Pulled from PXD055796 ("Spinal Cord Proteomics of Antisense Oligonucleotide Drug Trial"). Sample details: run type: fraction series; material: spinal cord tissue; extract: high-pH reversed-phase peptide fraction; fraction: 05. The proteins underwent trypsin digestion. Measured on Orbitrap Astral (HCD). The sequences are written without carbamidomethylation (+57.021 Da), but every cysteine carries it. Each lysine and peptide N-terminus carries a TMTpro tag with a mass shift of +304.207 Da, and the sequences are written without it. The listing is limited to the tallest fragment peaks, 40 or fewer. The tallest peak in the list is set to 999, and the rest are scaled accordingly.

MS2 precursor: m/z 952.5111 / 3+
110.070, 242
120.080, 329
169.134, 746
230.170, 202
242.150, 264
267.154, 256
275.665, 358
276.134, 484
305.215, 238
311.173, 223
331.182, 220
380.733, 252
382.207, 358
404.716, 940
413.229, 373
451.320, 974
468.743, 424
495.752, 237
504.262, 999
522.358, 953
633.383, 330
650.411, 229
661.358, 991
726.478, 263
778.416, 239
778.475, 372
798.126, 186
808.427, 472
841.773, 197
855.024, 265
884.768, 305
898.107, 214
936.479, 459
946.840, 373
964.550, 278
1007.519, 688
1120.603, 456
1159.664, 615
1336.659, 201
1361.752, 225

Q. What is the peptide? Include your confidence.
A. NNQFQALLQYGDPVNAQQAK, probability 0.99

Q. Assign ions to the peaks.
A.
120.080 immonium F
242.150 int(LQ)
276.134 int(QF)
305.215 cleaved tag
311.173 int(PVN)
382.207 int(PVNA)
451.320 y1+
522.358 y2+
633.383 y3-NH3+
650.411 y3+
661.358 b3+
778.475 y4+
808.427 b4+
936.479 b5+
946.840 p-NH3+++
1007.519 b6+
1120.603 b7+
1159.664 y8+
1361.752 b9+